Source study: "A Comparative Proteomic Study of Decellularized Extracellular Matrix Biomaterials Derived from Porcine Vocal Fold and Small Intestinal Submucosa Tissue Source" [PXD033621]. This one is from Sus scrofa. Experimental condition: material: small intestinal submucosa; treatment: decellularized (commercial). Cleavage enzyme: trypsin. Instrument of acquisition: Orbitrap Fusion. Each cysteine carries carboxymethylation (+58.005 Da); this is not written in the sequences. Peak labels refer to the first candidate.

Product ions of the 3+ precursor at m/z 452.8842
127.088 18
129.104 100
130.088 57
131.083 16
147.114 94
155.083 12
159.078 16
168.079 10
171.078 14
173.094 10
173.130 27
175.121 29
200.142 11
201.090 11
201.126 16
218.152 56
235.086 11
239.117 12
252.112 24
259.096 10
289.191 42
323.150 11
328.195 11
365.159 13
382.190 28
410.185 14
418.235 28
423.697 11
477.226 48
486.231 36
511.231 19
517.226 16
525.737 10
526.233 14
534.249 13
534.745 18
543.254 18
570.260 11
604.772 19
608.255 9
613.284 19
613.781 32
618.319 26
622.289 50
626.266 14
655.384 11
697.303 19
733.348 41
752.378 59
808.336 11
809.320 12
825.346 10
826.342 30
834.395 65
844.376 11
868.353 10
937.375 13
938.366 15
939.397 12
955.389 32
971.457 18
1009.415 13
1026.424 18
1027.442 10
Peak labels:
147.11  y1
218.15  y2
289.19  y3
418.24  y4
618.32  y6
733.35  y7
834.40  y8
971.46  y9
486.23  y9++
543.25  y10++
622.29  y12++
201.13  b2
534.75  b10++
570.26  b11++
129.10  y1-H2O
130.09  y1-NH3
200.14  y2-H2O
477.23  y9-H2O++
534.25  y10-H2O++
613.28  y12-H2O++
613.78  y12-NH3++
525.74  b10-H2O++
173.13  a2
131.08  internal SA-CO
159.08  internal SA
173.09  internal AE-CO
201.09  internal AE
239.12  internal HT
252.11  internal NH
259.10  internal EE
323.15  internal ANH
410.19  internal SANH
Assignment: ISANHTDAEEAAK
Match probability: 99%
Modified residues: none
Molecular formula: C55H89N17O23
Calculated monoisotopic mass: 1355.6317 Da
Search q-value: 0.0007
Measured neutral mass: 1355.631 Da